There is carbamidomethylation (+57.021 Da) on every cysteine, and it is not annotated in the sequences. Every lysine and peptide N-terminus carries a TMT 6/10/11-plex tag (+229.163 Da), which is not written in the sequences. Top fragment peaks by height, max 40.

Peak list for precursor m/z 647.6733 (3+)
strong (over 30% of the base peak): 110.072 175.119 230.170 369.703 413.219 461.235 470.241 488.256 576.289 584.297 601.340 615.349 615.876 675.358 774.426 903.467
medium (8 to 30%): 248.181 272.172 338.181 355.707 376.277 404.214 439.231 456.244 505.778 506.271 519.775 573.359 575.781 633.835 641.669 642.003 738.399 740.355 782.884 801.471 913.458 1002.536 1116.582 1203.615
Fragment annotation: 175.12 = y1 +R, 338.18 = y2 +Y, 439.23 = y3 +T, 576.29 = y4 +H, 675.36 = y5 +V, 774.43 = y6 +V, 903.47 = y7 +E, 1002.54 = y8 +V, 1116.58 = y9 +N, 1203.62 = y10 +S, 488.26 = b2 +EE, 601.34 = b3 +I, 738.40 = b4 +H, 369.70 = b4^2, 413.22 = b5^2 +S, 470.24 = b6^2 +N, 519.78 = b7^2 +V, 584.30 = b8^2 +E, 633.84 = b9^2 +V, 404.21 = b5-H2O^2, 461.24 = b6-H2O^2, 575.78 = b8-NH3^2, 641.67 = prec-H2O^3, 642.00 = prec-NH3^3, 110.07 = imm H, 230.17 = whole tag
Call: EEIHSNVEVVHTYR (confident, 99%)
PTMs: only the fixed ones; Calculated mass: 1939.9955 Da; Share of listed intensity explained: 76%; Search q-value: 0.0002; Observed mass: 1939.998 Da; Order not fixed by the main ion series: E1-E2

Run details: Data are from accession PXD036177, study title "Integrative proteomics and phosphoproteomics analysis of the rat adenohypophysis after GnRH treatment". This one is from Rattus norvegicus. The sample: material: adenohypophysis; multiplexed conditions: negative control and GnRH (gonadorelin) treated. The digesting enzyme was trypsin. Note that the data were acquired on Q Exactive HF with HCD fragmentation.